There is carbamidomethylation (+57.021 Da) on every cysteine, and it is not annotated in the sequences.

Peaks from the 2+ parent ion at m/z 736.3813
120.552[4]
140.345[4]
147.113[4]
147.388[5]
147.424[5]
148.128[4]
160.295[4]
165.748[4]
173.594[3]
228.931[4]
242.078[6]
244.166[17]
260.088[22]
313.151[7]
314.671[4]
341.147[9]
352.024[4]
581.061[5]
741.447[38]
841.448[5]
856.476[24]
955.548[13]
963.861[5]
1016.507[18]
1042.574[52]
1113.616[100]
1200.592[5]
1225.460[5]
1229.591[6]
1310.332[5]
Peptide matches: {"GDSVASVDMRPLPK": "high"}
PTMs: none | Theoretical neutral mass: 1470.7501 Da | Precursor mass error: -1.4 ppm | Share of listed intensity explained: 73% | Cleavages seen: 8 of 13 | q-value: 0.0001
Peak annotations: {"y1": 147.113, "y2": 244.166, "y6": 741.447, "y7": 856.476, "y8": 955.548, "y9": 1042.574, "y10": 1113.616, "b3": 260.088, "b3-H2O": 242.078, "b4-H2O": 341.147}

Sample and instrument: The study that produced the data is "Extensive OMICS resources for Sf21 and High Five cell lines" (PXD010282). The study covers Spodoptera frugiperda and Trichoplusia ni. Recorded for this sample: strain: High Five; material: cells; extract: tryptic peptides, high pH reversed-phase prefractionated; method: MaxQuant Andromeda peak list, HCD FTMS. Proteins were proteolysed with trypsin. The software merged each recognised isotope cluster into one peak at charge 1.